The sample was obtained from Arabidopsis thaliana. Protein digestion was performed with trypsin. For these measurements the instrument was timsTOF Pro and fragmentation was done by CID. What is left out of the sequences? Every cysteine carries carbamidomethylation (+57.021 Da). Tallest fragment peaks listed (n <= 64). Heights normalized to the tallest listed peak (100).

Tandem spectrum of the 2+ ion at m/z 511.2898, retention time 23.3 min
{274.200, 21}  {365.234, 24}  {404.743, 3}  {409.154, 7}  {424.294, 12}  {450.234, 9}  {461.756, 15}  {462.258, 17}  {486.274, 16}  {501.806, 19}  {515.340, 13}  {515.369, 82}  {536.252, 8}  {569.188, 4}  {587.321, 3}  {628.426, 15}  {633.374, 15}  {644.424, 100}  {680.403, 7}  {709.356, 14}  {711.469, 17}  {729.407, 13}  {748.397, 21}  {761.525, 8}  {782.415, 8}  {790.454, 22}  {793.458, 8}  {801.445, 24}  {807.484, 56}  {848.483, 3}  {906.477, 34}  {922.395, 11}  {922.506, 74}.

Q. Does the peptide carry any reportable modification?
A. No, none.

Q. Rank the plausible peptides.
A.
1) VDYEKIVR - 0.95

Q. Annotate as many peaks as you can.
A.
y(7) 2+ 461.756
y(7) 2+ isotope 462.258
y(4) 515.369
b(6) 748.397
y(6)-NH3 790.454
y(6) 807.484
y(7) 922.506

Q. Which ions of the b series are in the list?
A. b6.

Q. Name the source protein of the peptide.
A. S-adenosylmethionine synthase 3 (METK3, Q9SJL8), residues 63 to 70 (other genes whose proteins hold it: 2).

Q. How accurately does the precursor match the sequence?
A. m/z (calc) = 511.2875; error = +4.5 ppm.